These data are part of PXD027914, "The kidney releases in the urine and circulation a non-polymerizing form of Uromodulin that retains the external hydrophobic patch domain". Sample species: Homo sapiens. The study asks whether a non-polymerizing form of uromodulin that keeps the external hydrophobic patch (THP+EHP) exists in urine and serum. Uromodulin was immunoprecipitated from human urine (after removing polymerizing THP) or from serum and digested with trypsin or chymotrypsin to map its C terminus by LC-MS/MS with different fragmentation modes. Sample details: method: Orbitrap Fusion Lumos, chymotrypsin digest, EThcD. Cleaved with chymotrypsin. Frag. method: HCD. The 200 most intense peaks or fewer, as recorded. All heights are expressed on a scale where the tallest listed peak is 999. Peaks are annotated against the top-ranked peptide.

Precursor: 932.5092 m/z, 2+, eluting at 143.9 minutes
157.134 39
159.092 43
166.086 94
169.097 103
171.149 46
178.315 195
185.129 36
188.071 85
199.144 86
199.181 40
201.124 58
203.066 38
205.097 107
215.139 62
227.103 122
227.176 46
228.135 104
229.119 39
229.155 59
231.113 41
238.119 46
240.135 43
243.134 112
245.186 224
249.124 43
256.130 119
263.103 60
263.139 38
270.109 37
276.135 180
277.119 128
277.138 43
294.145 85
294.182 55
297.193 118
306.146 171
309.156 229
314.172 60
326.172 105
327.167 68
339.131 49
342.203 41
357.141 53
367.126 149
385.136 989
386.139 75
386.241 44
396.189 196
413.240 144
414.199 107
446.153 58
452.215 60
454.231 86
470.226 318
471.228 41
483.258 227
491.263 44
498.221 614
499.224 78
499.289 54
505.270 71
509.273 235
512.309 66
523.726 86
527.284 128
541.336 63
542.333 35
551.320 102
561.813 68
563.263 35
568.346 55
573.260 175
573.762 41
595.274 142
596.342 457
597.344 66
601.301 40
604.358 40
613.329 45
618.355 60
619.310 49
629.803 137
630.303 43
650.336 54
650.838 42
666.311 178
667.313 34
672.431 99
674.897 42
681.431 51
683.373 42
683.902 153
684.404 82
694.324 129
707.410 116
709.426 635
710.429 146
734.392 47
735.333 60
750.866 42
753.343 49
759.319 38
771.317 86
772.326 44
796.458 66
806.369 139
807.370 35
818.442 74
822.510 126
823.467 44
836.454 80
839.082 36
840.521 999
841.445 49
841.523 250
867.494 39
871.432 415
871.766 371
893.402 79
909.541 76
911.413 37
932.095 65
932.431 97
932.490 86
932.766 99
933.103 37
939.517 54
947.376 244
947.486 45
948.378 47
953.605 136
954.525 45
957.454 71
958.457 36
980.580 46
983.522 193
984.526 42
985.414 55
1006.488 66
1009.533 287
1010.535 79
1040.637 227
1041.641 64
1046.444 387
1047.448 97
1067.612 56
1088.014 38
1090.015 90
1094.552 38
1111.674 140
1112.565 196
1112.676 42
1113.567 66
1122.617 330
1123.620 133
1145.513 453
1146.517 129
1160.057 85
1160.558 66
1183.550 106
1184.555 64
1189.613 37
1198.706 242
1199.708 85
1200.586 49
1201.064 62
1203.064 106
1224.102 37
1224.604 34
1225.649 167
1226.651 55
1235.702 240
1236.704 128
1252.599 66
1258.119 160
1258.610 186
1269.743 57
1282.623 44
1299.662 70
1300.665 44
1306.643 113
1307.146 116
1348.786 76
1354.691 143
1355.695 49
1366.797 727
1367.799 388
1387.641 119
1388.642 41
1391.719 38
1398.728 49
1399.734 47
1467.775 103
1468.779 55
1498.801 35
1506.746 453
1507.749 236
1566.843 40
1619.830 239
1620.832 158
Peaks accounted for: y_2+ at 245.186, y_6+ at 672.431, y_8+ at 840.521, y_9+ at 953.605, y_10+ at 1040.637, y_11+ at 1111.674, y_12+ at 1198.706, y_13+ at 1269.743, y_14+ at 1366.797, y_14++ at 683.902, b_3+ at 270.109, b_4+ at 385.136, b_5+ at 498.221, b_6+ at 595.274, b_7+ at 666.311, b_8+ at 753.343, b_10+ at 911.413, b_15+ at 1391.719, b_16+ at 1506.746, b_17+ at 1619.830, y_2-H2O+ at 227.176, y_8-H2O+ at 822.510, y_10-NH3++ at 512.309, y_14-H2O+ at 1348.786, y_14-H2O++ at 674.897, b_4-H2O+ at 367.126, b_8-H2O+ at 735.333, b_9-H2O+ at 806.369, b_10-H2O+ at 893.402, b_11-H2O+ at 1006.488, a_4+ at 357.141, a_5+ at 470.226, internal PAS-H2O at 238.119, internal PAS at 256.130, internal PAK at 297.193, internal DLP at 326.172, internal PASA at 327.167, internal DLL at 342.203, internal ADLL at 413.240, internal PASAS at 414.199, internal PAKAD at 483.258, internal PASASL at 527.284, internal PAKADL at 596.342, b_4+ isotope at 386.139, a_5+ isotope at 471.228, b_5+ isotope at 499.224, internal PAKADL isotope at 597.344, b_7+ isotope at 667.313, y_14++ isotope at 684.404, b_9-H2O+ isotope at 807.370, y_8+ isotope at 841.523, y_10+ isotope at 1041.641, y_11+ isotope at 1112.676, y_12+ isotope at 1199.708, y_14+ isotope at 1367.799, b_16+ isotope at 1507.749, b_17+ isotope at 1620.832
Matches:
1. (-17.03)-QASDLPASASLPAKADLLL - 0.99
Mods: cyclisation to pyroglutamate on the N-terminus | Share of listed intensity explained: 43% | From protein: Amino acid transporter heavy chain SLC3A2 (SLC3A2, P08195) | Residues: 579-597